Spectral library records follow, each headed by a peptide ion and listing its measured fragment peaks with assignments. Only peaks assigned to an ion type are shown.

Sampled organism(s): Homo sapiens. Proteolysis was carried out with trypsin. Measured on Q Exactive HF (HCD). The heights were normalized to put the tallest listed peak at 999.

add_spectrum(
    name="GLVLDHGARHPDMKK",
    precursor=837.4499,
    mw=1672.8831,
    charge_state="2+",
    mz_array=[129.103,143.118,147.113,171.113,213.086,260.143,270.182,275.208,344.127,406.249,472.223,521.274,579.807,580.301,588.807,618.330,625.820,634.830,646.321,692.377,694.354,700.351,702.859,737.380,752.403,755.391,763.416,764.401,828.445,919.511,982.527,1028.578,1039.548,1056.574,1176.609,1268.651,1291.648,1399.693,1404.725],
    intensity_array=[257,109,75,134,51,167,449,174,63,473,112,64,51,112,999,458,68,434,130,66,54,232,165,54,119,236,72,876,667,263,69,106,368,414,301,542,256,105,105],
    ann=["y1-H2O","a2","y1","b2","internal PD","internal MK","b3","y2","internal PDM","y3","internal PDMK","y4","y10-H2O++","y10-NH3++","y10++","y5","b12-H2O++","b12++","y11++","b7","y12-NH3++","b13++","y12++","y6-H2O","y13++","y6","b8","b14++","parent-H2O++","b9","y8","a10","y9","b10","y10","b12","y11","b13","y12"]
)
Confidence: 0.99

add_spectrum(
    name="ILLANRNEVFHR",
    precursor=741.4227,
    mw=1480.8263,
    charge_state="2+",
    mz_array=[110.072,112.088,120.082,175.120,199.181,227.176,295.150,312.178,340.261,442.223,459.245,558.317,619.824,676.370,732.425,732.913,801.397,924.532,1023.593,1054.525,1125.552,1170.662,1238.646,1279.724,1307.730],
    intensity_array=[256,62,72,999,197,270,89,125,61,59,85,177,75,67,169,692,128,171,118,77,88,174,111,81,359],
    ann=["immonium H","immonium R-NH3","immonium F","y1","a2","b2","y2-NH3","y2","b3","y3-NH3","y3","y4","y10-NH3++","y11-NH3++","parent-H2O++","parent-NH3++","y6","b8","b9","y8-NH3","y9-NH3","b10","y10-NH3","a11","b11"]
)
Confidence: 0.99

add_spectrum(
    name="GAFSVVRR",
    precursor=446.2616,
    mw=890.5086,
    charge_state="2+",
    mz_array=[72.082,101.072,112.087,120.081,129.066,158.093,175.120,276.135,308.700,373.720,382.233,413.262,417.752,437.262,512.331,599.364,616.392,717.407,746.438],
    intensity_array=[447,164,112,999,104,185,593,59,64,92,249,90,70,92,86,224,66,95,59],
    ann=["immonium V","a2","immonium R-NH3","immonium F","b2","y1-NH3","y1","b3","y5++","y6-NH3++","y6++","y3-NH3","y7++","parent-H2O++","y4-NH3","y5-NH3","y5","b7","y6-NH3"]
)
Confidence: 0.95

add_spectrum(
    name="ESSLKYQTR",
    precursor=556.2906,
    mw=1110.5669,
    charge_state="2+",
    mz_array=[84.045,84.082,86.097,102.056,158.092,175.119,189.087,199.072,217.083,242.186,259.137,276.167,286.104,304.114,339.680,348.196,399.185,404.226,404.740,448.254,491.772,547.286,567.289,690.344,695.384,808.469,895.502,982.528],
    intensity_array=[39,150,320,78,28,172,96,96,69,58,31,95,267,140,40,170,39,237,73,232,299,965,999,50,641,190,179,47],
    ann=["immonium E-H2O","immonium K-NH3","immonium L/I","a1","y1-NH3","y1","a2","b2-H2O","b2","internal LK","y2-NH3","y2","b3-H2O","b3","y5-NH3++","y5++","b4-H2O","y3","y6++","y7++","y8++","parent-H2O++","y4","b6-H2O","y5","y6","y7","y8"]
)
Confidence: 0.99

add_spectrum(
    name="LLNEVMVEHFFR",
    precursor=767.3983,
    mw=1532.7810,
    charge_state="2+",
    mz_array=[110.072,120.081,175.119,199.181,201.123,216.098,226.083,227.176,228.135,229.118,244.093,322.188,325.151,341.219,343.161,357.177,442.266,453.235,456.243,469.258,470.260,532.772,606.315,654.312,710.858,735.358,781.427,834.427,948.448,965.467,1064.535,1175.569,1193.583,1307.625],
    intensity_array=[119,329,266,519,82,103,102,255,68,86,334,105,46,204,206,122,43,52,92,120,213,72,286,162,65,369,75,429,52,999,542,43,224,426],
    ann=["immonium H","immonium F","y1","a2","internal EV-CO","internal NE-CO","internal NE-H2O","b2","internal LN","internal EV","internal NE","y2","internal NEV-H2O","b3","internal NEV","internal LNE","a4","b4-NH3","internal LNEV","y3","b4","y8++","y4","y10++","y11++","y5","b7-H2O","y6","y7-NH3","y7","y8","y9-H2O","y9","y10"]
)
Confidence: 0.99